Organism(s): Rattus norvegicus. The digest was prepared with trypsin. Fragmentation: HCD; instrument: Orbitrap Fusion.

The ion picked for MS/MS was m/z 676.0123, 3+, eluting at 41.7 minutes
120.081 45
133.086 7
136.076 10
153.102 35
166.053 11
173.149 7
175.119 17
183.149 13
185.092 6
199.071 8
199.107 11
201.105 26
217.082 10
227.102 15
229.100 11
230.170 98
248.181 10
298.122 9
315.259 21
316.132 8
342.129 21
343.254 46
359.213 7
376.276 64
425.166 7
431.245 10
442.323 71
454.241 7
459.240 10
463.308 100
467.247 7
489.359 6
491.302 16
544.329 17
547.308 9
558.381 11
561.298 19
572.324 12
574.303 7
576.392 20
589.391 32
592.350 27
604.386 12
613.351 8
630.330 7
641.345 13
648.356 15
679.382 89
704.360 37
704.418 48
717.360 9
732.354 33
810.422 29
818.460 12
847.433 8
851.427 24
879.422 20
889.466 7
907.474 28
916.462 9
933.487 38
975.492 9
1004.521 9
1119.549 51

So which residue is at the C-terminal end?
Residue: lysine (K).

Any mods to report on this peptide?
Yes, record a TMT 6/10/11-plex tag on the N-terminus and a TMT 6/10/11-plex tag on K14.

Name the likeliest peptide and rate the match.
[TMT6plex]-IVFDNDADPMSESK[TMT6plex]
Probability: 99%

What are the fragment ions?
120.081 immonium F, 199.071 SE-H2O internal, 201.105 PM-CO internal, 217.082 SE internal, 229.100 PM internal, 230.170 tag ion, 298.122 PMS-H2O internal, 315.259 a1, 316.132 PMS internal, 343.254 b1, 376.276 y1, 442.323 b2, 454.241 y6(2+), 463.308 y2, 589.391 b3, 592.350 y3, 679.382 y4, 704.418 b4, 810.422 y5, 818.460 b5, 889.466 y6-H2O, 907.474 y6, 916.462 b6-NH3, 933.487 b6, 1004.521 b7, 1119.549 b8

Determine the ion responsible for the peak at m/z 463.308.
That peak, m/z 463.308, is y2: the last 2 residues (SK), charge 1+.

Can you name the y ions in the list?
y1, y2, y3, y4, y5 and y6.

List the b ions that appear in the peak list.
b1, b2, b3, b4, b5, b6, b7 and b8.

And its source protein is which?
Integrin subunit alpha 6 (Itga6, A0ABK0LL92), residues 97 to 110.